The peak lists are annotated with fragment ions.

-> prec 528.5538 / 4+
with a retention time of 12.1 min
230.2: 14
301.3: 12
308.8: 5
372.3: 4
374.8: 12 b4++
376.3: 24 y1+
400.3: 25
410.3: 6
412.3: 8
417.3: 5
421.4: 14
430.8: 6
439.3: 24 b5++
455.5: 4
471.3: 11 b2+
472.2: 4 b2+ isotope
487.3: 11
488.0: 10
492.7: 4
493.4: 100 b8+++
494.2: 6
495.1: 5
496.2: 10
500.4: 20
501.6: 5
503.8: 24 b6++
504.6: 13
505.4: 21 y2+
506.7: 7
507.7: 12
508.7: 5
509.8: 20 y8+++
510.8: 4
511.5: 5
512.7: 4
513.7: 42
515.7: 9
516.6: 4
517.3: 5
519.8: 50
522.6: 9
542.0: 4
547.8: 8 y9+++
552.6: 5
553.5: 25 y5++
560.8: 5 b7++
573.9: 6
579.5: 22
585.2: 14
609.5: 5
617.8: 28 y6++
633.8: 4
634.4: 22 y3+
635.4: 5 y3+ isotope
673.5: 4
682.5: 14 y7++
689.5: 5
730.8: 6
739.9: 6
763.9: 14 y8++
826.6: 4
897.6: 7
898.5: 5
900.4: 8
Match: K[TMT6plex]LNYEENK[TMT6plex]EEK[TMT6plex]
Match confidence: 80%
Alternatives: [TMT6plex]-KLNYEENK[TMT6plex]EEK[TMT6plex] (15%)
Protein's organism: Mus musculus; Neutral mass: 2110.186 Da

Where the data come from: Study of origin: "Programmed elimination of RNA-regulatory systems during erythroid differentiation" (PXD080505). The study's record names Homo sapiens and Mus musculus. Conditions of this sample: material: sorted blood reticulocytes; method: TMT multiplexed, SPS-MS3 with FAIMS; fraction: BPRP fraction 12. Peptides were generated by digestion with trypsin. Peptides were fragmented with CID. Fragment tolerance: 0.5 m/z.